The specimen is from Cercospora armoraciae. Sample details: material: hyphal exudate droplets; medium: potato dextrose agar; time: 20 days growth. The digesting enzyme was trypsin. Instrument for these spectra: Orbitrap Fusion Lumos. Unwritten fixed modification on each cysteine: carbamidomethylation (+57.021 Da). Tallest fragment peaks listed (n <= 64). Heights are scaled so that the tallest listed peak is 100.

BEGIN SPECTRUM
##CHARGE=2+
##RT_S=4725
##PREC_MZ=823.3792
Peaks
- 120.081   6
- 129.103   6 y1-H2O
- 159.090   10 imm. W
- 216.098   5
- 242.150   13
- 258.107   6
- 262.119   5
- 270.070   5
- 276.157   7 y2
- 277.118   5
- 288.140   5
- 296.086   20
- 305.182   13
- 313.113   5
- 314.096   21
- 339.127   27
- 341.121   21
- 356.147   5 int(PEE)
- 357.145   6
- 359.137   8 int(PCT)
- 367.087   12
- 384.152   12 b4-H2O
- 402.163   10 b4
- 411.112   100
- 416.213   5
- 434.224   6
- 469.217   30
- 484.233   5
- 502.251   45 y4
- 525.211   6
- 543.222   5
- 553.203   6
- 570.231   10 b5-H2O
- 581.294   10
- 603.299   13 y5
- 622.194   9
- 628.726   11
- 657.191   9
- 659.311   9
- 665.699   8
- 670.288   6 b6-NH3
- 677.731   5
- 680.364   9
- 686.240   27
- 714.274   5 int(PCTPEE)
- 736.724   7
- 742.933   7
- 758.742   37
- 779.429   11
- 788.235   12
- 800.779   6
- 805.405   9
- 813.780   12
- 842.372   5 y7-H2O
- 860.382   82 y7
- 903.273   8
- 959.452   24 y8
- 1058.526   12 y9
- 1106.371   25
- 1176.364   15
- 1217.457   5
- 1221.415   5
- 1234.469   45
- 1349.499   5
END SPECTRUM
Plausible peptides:
1. ADNTWVVPCTPEEK (99%)
Modified residues: only the fixed ones
Calculated mass: 1644.7454 Da
Precursor mass error: -0.9 ppm
Matched intensity: 29%
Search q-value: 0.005
Neutral mass: 1644.744 Da
Peptide ends: one end was not made by the enzyme
Order taken from the database: A1-T4, P8-C9, P11-E12, E13-K14